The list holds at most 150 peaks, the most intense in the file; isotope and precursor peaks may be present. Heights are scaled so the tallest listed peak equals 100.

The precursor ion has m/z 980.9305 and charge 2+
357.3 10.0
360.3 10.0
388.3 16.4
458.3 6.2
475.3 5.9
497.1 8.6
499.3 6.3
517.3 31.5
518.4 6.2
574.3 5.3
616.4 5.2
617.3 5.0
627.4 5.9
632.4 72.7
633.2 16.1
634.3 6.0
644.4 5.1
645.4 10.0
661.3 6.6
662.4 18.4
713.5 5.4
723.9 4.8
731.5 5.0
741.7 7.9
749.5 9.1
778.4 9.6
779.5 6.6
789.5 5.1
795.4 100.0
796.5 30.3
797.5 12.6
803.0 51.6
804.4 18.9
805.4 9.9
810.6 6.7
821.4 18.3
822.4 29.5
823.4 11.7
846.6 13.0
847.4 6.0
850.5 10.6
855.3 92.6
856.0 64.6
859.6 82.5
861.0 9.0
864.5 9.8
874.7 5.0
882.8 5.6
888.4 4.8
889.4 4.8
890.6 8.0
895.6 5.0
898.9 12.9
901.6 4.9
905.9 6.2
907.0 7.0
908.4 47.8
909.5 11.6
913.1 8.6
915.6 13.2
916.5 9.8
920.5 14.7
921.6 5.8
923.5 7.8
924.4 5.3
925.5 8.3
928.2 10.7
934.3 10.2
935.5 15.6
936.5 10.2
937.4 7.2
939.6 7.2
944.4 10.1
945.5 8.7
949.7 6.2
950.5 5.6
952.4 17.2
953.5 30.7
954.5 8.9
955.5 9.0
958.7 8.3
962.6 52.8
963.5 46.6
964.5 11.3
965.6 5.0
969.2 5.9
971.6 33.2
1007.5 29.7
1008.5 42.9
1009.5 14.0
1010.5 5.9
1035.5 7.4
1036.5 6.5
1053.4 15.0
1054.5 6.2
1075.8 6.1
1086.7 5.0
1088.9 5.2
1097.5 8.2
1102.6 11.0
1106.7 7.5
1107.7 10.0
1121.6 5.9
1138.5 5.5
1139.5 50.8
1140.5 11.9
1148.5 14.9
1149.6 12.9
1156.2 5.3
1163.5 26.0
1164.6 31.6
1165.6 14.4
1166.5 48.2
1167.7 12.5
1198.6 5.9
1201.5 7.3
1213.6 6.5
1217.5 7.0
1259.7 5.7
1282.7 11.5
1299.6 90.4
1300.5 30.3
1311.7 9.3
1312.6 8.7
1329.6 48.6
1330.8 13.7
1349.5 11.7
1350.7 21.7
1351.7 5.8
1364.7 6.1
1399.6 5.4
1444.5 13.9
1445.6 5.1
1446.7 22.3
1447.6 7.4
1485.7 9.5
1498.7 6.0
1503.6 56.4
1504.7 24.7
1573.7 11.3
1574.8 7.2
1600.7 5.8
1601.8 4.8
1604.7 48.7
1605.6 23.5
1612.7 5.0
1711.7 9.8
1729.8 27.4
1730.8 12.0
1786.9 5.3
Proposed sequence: DQITGFC[Carbamidomethyl]C[Carbamidomethyl]ALYDEGVGR, 99%
Formula: C82H125N23O29S2 | Calculated mass: 1959.8455 Da | Intensity explained: 52% | Bonds covered: 14 of 16 | Stretches of unproven order: C8-A9, G14-V15
Peak assignments: b3+ (357.3) | y4+ (388.3) | b4+ (458.3) | y5-H2O+ (499.3) | y5+ (517.3) | y5+ isotope (518.4) | y6+ (632.4) | y6+ isotope (633.2) | b6-H2O+ (644.4) | b6+ (662.4) | y12++ (723.9) | y7+ (795.4) | y7+ isotope (796.5) | y14++ (803.0) | b7-H2O+ (804.4) | b7+ (822.4) | b7+ isotope (823.4) | y15++ (859.6) | y8+ (908.4) | y8+ isotope (909.5) | y16++ (923.5) | parent-H2O++ (971.6) | b9-H2O+ (1035.5) | b9+ (1053.4) | b9+ isotope (1054.5) | a10+ (1138.5) | y10+ (1139.5) | y10+ isotope (1140.5) | b10-H2O+ (1148.5) | b10-H2O+ isotope (1149.6) | b10+ (1166.5) | b10+ isotope (1167.7) | y11+ (1299.6) | y11+ isotope (1300.5) | b11+ (1329.6) | b11+ isotope (1330.8) | b12+ (1444.5) | b12+ isotope (1445.6) | y12+ (1446.7) | y12+ isotope (1447.6) | y13+ (1503.6) | y13+ isotope (1504.7) | b13+ (1573.7) | b13+ isotope (1574.8) | y14+ (1604.7) | y14+ isotope (1605.6) | b14-H2O+ (1612.7) | b15-H2O+ (1711.7) | b15+ (1729.8) | b15+ isotope (1730.8) | b16+ (1786.9)

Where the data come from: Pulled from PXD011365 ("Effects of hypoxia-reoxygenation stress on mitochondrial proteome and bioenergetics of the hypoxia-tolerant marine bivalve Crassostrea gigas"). The sample originates from Magallana gigas. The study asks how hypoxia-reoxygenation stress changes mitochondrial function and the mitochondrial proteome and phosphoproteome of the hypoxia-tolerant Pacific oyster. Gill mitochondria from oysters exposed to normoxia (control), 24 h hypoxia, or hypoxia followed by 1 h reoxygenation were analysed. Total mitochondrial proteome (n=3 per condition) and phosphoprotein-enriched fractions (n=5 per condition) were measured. The sample: material: gill mitochondria; extract: phosphoprotein-enriched mitochondrial proteins. Cleavage enzyme: trypsin. MS2 resolution: low (0.5 m/z tolerance).